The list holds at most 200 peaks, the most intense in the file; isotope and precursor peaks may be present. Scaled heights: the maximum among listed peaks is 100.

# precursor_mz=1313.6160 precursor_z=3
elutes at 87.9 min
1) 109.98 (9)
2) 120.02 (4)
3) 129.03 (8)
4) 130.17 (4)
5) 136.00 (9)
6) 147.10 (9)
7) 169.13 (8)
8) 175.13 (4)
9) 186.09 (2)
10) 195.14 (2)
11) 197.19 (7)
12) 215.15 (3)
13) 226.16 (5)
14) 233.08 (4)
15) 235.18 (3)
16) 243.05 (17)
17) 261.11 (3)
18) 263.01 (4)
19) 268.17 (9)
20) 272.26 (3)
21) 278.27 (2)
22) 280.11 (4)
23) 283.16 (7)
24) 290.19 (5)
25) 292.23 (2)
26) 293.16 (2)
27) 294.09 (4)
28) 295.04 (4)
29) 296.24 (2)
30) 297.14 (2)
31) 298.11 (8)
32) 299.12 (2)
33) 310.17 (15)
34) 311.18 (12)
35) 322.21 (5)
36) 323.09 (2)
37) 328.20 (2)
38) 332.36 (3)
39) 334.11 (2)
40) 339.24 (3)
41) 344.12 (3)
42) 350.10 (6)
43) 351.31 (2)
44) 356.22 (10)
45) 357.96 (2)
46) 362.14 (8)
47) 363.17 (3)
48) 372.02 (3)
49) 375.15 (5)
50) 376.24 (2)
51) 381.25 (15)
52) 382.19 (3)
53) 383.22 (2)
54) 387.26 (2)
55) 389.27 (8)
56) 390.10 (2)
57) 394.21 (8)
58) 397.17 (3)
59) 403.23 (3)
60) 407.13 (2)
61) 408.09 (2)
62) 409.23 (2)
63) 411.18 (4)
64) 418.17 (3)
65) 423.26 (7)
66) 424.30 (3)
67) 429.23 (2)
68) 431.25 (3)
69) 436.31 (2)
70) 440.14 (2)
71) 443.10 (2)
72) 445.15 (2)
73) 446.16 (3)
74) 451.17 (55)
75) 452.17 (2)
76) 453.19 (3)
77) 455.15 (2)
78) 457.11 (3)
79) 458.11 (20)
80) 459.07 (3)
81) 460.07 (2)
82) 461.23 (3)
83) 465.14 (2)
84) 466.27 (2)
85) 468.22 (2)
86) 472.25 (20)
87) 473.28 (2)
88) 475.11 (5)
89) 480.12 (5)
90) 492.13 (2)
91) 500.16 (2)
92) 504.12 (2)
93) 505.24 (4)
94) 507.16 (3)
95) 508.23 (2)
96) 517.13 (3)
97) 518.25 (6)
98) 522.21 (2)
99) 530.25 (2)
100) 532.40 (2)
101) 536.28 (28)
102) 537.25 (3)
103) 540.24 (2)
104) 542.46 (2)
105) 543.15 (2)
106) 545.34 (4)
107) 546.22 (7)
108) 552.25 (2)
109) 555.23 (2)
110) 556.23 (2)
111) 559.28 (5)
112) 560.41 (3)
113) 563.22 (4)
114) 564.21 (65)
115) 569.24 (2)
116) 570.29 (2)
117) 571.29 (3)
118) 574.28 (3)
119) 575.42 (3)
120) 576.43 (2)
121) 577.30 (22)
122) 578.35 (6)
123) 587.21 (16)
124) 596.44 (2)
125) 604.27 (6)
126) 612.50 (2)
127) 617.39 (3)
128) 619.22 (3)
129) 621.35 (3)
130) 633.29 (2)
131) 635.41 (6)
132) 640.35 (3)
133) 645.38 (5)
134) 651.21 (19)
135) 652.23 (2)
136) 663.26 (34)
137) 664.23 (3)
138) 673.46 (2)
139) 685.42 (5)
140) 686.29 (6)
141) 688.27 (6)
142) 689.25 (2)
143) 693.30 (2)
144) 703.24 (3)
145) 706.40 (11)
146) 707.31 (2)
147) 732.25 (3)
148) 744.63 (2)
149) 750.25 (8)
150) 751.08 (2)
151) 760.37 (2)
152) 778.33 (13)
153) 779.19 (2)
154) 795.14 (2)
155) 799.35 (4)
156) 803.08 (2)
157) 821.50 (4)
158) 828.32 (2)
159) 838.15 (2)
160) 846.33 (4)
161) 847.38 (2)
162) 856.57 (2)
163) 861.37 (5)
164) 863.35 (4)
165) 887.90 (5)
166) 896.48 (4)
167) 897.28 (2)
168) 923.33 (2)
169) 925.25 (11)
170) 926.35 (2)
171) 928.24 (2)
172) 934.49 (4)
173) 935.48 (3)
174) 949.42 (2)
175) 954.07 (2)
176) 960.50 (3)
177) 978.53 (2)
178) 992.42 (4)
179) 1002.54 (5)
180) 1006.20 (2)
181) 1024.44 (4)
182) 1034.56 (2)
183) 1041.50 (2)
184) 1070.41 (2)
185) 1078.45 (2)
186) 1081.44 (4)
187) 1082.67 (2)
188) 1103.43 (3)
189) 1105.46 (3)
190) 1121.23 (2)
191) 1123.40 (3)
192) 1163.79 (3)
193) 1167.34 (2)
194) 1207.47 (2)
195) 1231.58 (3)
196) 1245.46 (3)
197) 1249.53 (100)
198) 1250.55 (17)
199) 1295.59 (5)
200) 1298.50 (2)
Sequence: YFM[Oxidation]LNKPQGYVC[Carbamidomethyl]STDDPDHPTVLYFLDEPVAYK
Match probability: 90%
Modifications: oxidation on M3 and carbamidomethylation on C12
Theoretical neutral mass: 3937.8219 Da
Matched intensity: 14%
Cleavages seen: 9 of 32
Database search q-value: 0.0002
Neutral mass: 3937.826 Da
Order not fixed by the main ion series: Y1-M3, N5-F25, P29-V30
Fragment ions: y1 147.10; y2 310.17; y3 381.25; y5 577.30; y6 706.40; y7 821.50; y8 934.49; b3 458.11; b4 571.29; y1-H2O 129.03; a2 283.16; imm H 109.98; imm Y 136.00; y3 isotope 382.19; b3 isotope 459.07; y5 isotope 578.35; y6 isotope 707.31; y8 isotope 935.48

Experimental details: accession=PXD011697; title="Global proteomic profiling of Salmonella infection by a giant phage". Sample origin: Salmonella phage SPN3US. Sample conditions: material: cells; medium: M9CA medium with glucose. Cleavage enzyme: trypsin. The spectra were recorded on Orbitrap Fusion Lumos. Fragment m/z values are accurate only to about 0.5.